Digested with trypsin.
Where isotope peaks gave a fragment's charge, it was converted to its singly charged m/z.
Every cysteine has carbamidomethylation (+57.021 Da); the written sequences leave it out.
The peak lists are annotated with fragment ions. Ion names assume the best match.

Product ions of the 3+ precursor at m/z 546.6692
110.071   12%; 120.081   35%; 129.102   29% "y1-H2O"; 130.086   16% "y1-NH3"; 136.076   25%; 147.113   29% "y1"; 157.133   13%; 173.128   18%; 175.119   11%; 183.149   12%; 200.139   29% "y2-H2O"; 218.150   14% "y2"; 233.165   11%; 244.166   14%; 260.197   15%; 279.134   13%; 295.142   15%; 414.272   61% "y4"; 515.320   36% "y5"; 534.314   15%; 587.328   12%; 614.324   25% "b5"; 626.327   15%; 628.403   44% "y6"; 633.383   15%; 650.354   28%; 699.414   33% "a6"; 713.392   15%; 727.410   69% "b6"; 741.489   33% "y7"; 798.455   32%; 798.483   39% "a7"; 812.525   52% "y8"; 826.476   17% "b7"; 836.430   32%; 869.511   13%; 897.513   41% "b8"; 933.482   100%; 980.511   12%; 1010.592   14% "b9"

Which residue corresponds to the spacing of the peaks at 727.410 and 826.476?
The peaks are 99.066 apart, matching valine (V) with residue mass 99.068.

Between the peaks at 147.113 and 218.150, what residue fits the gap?
The gap is 71.037, which matches alanine (A), residue mass 71.037.

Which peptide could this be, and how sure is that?
KRAEELVALLTPVAK (99%)

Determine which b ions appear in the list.
b5, b6, b7, b8 and b9.

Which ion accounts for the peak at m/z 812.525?
The peak at m/z 812.525 comes from y8, that is, the last 8 residues (ALLTPVAK), charge 1+.

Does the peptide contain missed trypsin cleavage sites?
Missed after K1 and R2; count 2.